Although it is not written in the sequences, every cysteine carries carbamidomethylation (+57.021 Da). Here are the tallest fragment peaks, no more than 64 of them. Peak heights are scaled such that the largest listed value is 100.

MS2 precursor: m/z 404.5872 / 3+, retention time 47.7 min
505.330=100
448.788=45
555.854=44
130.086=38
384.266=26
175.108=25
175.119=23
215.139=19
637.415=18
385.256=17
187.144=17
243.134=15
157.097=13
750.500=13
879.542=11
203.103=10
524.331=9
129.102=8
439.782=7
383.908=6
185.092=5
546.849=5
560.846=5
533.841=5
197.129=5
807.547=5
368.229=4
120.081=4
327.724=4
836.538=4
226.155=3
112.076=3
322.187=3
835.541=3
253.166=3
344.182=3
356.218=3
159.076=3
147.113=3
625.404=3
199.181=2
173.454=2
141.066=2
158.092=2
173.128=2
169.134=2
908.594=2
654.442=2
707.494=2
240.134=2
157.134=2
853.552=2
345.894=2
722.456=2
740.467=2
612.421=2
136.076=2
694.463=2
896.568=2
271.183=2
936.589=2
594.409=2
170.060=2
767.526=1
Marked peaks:
m/z 175.119: y1+ +R
m/z 385.256: y3+ +PL
m/z 271.183: y4++ +R
m/z 654.442: y5+ +L
m/z 327.724: y5++
m/z 767.526: y6+ +I
m/z 384.266: y6++
m/z 896.568: y7+ +E
m/z 448.788: y7++
m/z 505.330: y8++ +L
m/z 555.854: y9++ +T
m/z 203.103: b2+ +TT
m/z 158.092: y1-NH3+
m/z 368.229: y3-NH3+
m/z 524.331: y4-NH3+
m/z 637.415: y5-NH3+
m/z 750.500: y6-NH3+
m/z 879.542: y7-NH3+
m/z 439.782: y7-H2O++
m/z 546.849: y9-H2O++
m/z 185.092: b2-H2O+
m/z 175.108: a2+
m/z 187.144: internal-TL-CO
m/z 197.129: internal-TL-H2O
m/z 215.139: internal-TL
m/z 243.134: internal-LE
m/z 344.182: internal-TLE
m/z 356.218: internal-LEI
Proposed peptide: TTLEILRPLR
P(correct): 99%
Modifications: none | Explained intensity: 75% | Bond coverage: 8 of 9 | Protein: Periplasmic substrate-binding protein (SMUL_2575, A0AA86ANA4) | Location: 127-136 | Species: Sulfurospirillum multivorans | Observed mass: 1210.740 Da

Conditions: The study's record names Sulfurospirillum multivorans and Sulfurospirillum cavolei NBRC 109482. Sample details: material: cells; extract: crude extract, short SDS gel cleanup. Digestion: trypsin. Peptides were fragmented with HCD and the spectra were recorded on Orbitrap Fusion.